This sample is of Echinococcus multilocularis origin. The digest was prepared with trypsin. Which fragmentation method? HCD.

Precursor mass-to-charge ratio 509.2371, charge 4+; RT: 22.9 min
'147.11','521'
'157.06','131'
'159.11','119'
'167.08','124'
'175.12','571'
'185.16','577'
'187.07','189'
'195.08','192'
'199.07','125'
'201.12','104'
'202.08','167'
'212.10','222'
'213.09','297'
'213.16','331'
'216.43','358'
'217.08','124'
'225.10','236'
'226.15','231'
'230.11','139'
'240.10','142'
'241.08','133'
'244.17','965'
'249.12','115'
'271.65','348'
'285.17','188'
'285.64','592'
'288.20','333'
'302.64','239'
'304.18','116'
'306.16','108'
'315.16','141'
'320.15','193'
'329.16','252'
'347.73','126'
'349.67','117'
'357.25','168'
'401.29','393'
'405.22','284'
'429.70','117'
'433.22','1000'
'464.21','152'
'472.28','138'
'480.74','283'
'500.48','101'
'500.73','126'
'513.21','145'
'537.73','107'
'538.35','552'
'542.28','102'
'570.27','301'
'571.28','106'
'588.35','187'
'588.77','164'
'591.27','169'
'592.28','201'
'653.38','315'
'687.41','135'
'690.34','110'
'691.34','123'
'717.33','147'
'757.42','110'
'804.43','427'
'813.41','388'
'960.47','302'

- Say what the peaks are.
  b(3) 433.22; b(4)++ 285.64; y(1) 175.12; y(4) 538.35; y(3) 401.29; y(6) 813.41; y(2) 288.20; y(5) 653.38; y(7) 960.47; b(4) 570.27; a(3) 405.22; y(7)++ 480.74; b(5)++ 329.16; internal HS 225.10; b(5)-H2O++ 320.15; internal SN 202.08; y(9)++ 588.77; b(8)-H2O++ 464.21; internal SE-H2O 199.07; internal SE 217.08; b(7)++ 429.70; b(2) 304.18; b(9)++ 537.73; a(4) 542.28

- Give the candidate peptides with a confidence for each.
    RFEHSSNSEFC[Carbamidomethyl]DHLLR (confidence 99%)

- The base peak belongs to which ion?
  For m/z 433.22, the assignment is b(3): the first 3 residues (RFE), charge 1+.

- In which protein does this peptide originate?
  Dolichyl-diphosphooligosaccharide--protein glycosyltransferase 48 kDa subunit (EmuJ_000525600, A0A068Y0H7), residues 257 to 272.